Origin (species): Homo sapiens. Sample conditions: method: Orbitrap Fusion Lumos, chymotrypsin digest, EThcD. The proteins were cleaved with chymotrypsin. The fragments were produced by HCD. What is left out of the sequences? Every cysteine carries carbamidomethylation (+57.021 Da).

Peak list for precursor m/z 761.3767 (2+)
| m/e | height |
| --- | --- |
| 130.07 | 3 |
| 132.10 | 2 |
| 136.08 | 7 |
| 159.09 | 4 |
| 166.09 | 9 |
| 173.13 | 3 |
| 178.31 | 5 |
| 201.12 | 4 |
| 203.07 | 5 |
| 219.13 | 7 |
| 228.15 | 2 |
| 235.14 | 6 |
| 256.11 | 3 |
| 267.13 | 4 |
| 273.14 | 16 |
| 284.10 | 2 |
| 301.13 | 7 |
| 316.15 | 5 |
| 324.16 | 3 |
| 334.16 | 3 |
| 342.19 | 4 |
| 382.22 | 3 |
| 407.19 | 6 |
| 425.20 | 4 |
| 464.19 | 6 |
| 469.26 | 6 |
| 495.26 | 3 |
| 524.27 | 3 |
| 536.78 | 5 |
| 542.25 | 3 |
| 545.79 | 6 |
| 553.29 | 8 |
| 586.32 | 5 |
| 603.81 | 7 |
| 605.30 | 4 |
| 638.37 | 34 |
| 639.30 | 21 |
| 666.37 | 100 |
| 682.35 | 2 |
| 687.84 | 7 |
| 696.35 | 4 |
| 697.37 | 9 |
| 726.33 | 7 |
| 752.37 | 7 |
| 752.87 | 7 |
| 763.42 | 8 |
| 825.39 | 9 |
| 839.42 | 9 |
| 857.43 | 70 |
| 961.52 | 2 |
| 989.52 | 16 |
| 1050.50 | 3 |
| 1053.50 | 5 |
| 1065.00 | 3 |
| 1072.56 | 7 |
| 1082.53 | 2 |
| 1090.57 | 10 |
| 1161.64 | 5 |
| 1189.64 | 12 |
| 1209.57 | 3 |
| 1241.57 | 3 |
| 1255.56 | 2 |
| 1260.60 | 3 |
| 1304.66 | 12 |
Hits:
  SIDRHTDLDRFF (90%)
Molecular formula: C67H100N20O21
Calculated monoisotopic mass: 1520.7372 Da
Intensity explained: 14%
Cleavages seen: 7 of 11
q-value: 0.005
Protein's organism: Homo sapiens
Precursor neutral mass: 1520.739 Da
Order taken from the database: S1-I2, H5-D7, L8-D9
Marked peaks: {"166.09": "y1", "469.26": "y3", "697.37": "y5", "1050.50": "y8", "603.81": "y9^2", "201.12": "b2", "316.15": "b3", "825.39": "b7", "1053.50": "b9", "605.30": "b10^2", "173.13": "a2", "752.37": "p-H2O^2", "752.87": "p-NH3^2"}
Likely also present: ARNPNLPPETVDSL (2+, m/z 761.90): y1 132.10, y2 219.13, b2 228.15, y3 334.16, b3 342.19, b5 553.29, b6 666.37, b7 763.42, y8 857.43, b9 989.52, b10 1090.57, b11 1189.64, b12 1304.66